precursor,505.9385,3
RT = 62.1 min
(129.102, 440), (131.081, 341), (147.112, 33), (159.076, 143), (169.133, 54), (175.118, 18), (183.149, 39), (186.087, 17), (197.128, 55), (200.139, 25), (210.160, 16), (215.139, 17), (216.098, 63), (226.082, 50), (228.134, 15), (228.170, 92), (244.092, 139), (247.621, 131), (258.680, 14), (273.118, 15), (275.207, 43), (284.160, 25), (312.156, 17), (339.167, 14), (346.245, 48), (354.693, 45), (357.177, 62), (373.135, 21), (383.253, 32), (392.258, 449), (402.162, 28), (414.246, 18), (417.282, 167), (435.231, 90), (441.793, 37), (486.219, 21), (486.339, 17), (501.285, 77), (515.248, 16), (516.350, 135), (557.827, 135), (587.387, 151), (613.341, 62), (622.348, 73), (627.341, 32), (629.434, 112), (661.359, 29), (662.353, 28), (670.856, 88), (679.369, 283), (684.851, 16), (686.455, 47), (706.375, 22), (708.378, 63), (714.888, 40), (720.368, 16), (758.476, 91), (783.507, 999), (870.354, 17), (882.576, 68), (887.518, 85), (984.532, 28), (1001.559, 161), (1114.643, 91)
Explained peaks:
m/z 147.112: y1 +K
m/z 275.207: y2 +K
m/z 346.245: y3 +A
m/z 417.282: y4 +A
m/z 516.350: y5 +V
m/z 258.680: y5(2+)
m/z 629.434: y6 +L
m/z 758.476: y7 +E
m/z 887.518: y8 +E
m/z 1001.559: y9 +N
m/z 501.285: y9(2+)
m/z 1114.643: y10 +L
m/z 557.827: y10(2+)
m/z 622.348: y11(2+) +E
m/z 679.369: y12(2+) +N
m/z 714.888: y13(2+) +A
m/z 159.076: b2 +SA
m/z 273.118: b3 +N
m/z 402.162: b4 +E
m/z 515.248: b5 +L
m/z 129.102: y1-H2O
m/z 984.532: y9-NH3
m/z 613.341: y11-H2O(2+)
m/z 670.856: y12-NH3(2+)
m/z 706.375: y13-NH3(2+)
m/z 870.354: b8-NH3
m/z 131.081: a2
m/z 186.087: int(AN)
m/z 200.139: int(AK)
m/z 216.098: int(NE-CO)
m/z 226.082: int(NE-H2O)
m/z 228.134: int(LN)
m/z 244.092: int(NE)
m/z 339.167: int(NEL-H2O)
m/z 357.177: int(NEL)
m/z 373.135: int(NEE)
m/z 486.219: int(ELNE)
ID: SANELNEELVAAKK, probability 99%
PTMs: none
Monoisotopic mass: 1514.7940 Da
Intensity explained: 55%
Cleavages seen: 13 of 13
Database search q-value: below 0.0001
Protein: Large ribosomal subunit protein uL29 (rpmC, A0A3E2V8C9)
Protein positions: 14-27
Taxon: Enterocloster citroniae
Observed mass: 1514.794 Da
Order not fixed by the main ion series: none
Likely interfering peptide: KVPVTVLVR/2 at m/z 505.84, with y1 175.118, b2 228.170, y4 486.339, y5 587.387, y6 686.455, y7 783.507, y8 882.576

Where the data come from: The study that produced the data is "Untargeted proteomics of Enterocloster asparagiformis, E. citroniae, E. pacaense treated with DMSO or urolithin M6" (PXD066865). The sample: material: cell lysate; treatment: vehicle (DMSO); time: 4 h. Digestion of the proteins employed trypsin. Spectrometer: Orbitrap Fusion.